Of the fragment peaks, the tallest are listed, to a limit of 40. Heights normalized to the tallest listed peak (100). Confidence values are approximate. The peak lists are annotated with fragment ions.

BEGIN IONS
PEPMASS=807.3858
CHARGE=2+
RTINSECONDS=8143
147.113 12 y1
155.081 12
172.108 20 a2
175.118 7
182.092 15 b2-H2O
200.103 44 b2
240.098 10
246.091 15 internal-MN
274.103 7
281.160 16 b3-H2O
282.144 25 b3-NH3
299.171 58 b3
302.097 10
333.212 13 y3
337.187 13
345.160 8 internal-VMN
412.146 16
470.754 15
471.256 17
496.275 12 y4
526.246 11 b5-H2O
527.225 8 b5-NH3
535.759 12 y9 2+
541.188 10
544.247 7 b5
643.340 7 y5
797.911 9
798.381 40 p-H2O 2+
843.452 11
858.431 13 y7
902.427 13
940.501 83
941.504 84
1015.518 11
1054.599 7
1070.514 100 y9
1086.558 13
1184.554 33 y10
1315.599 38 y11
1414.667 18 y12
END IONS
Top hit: QAVMNPDNTFYSVK (prob. 0.99)
Molecular formula: C71H108N18O23S; Intensity explained: 60%; Bond coverage: 9 of 13; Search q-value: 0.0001; Measured neutral mass: 1612.757 Da

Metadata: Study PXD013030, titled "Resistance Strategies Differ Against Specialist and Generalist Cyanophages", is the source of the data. The sample: organism: Synechococcus; treatment: cyanophage infection. enzyme=trypsin. Data were collected with HCD fragmentation on Q Exactive.